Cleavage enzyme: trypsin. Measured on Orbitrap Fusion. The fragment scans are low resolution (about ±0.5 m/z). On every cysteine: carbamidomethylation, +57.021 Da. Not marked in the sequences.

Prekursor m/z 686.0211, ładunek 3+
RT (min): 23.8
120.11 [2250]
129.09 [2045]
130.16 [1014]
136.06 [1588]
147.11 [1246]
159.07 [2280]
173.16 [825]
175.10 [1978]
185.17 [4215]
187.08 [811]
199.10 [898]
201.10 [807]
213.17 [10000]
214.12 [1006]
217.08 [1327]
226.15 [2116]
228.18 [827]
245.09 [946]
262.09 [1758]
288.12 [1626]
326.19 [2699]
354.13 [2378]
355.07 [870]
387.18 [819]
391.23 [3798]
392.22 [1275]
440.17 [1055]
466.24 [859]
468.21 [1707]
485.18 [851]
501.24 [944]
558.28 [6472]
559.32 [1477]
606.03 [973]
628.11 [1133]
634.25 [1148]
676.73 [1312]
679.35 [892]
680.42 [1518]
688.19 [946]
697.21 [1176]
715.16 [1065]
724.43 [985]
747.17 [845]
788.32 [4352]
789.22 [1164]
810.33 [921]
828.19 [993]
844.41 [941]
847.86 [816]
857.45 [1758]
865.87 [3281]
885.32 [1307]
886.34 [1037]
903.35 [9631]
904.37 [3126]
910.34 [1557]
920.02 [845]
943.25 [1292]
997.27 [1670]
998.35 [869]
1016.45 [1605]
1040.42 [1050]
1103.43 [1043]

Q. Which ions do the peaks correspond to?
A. 175.10 [y1], 288.12 [y2], 387.18 [y3], 501.24 [y4], 558.28 [y5], 788.32 [y7], 903.35 [y8], 1016.45 [y9], 1103.43 [y10], 865.87 [y15++], 213.17 [b2], 326.19 [b3], 679.35 [b6], 1040.42 [b9], 185.17 [a2], 885.32 [b16++ or y8-H2O], 559.32 [y5 isotope], 789.22 [y7 isotope], 904.37 [y8 isotope]

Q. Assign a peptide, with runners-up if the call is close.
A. IVIPQQNCSIDTEGNVLR 0.99

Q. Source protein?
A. Uncharacterized protein, isoform B (Ankrd11, Q8IQI3, Drosophila melanogaster), residues 228 to 245; it is shared, with other genes numbering 1.

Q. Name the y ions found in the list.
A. y1, y2, y3, y4, y5, y7, y8, y9, y10 and y15.

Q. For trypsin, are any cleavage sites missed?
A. There are none.